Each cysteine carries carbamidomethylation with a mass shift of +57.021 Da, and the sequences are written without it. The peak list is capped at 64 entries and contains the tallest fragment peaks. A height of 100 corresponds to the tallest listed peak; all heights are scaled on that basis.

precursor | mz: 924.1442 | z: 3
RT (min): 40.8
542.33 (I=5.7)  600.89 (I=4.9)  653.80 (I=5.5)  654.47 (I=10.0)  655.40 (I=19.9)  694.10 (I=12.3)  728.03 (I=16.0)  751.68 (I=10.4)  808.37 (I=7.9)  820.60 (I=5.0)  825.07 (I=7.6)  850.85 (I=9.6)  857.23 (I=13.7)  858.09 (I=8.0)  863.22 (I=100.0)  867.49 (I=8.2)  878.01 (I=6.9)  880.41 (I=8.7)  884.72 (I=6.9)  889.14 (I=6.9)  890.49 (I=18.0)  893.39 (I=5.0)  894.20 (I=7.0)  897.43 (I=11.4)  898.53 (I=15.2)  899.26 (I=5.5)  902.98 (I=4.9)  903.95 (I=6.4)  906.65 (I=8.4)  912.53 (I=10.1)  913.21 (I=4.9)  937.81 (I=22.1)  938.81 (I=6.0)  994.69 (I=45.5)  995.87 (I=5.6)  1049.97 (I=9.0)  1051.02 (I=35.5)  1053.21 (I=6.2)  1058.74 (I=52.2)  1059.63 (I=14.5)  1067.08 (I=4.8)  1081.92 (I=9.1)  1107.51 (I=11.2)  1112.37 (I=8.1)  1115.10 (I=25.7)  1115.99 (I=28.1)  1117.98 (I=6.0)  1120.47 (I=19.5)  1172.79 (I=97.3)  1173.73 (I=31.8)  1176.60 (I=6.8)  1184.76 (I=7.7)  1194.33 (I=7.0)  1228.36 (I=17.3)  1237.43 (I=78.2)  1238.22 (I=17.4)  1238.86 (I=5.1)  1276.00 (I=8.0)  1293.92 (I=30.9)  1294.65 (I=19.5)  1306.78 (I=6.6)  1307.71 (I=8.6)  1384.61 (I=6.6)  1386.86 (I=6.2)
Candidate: AILEDIQNCVLDGELDEIKDLVQK
Estimated confidence: confident
Not ruled out: n/a
Modified residues: only the fixed ones
Calculated monoisotopic mass: 2769.4106 Da
Matched intensity: 52%
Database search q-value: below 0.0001
Order not fixed by the main ion series: A1-I2, C9-L11, G13-E14, L15-K24
Peaks accounted for: y10(2+) = 600.89, y12 = 1386.86, y12(2+) = 694.10, y13(2+) = 751.68, y16(2+) = 937.81, y17(2+) = 994.69, y18(2+) = 1058.74, y19(2+) = 1115.10, y20(2+) = 1172.79, y21(2+) = 1237.43, y22(2+) = 1293.92, y22(3+) = 863.22, b5 = 542.33, b6 = 655.40, b8 = 897.43, b12 = 1384.61, b8-NH3 = 880.41

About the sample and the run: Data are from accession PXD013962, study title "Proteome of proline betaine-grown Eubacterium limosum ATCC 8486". The sample was prepared from Eubacterium limosum. Recorded for this sample: strain: ATCC 8486; material: cells; medium: defined medium with 50 mM proline betaine; treatment: growth substrate proline betaine. Digestion enzyme: trypsin. Instrument for these spectra: Orbitrap Fusion. The fragment scans are low resolution (about ±0.5 m/z).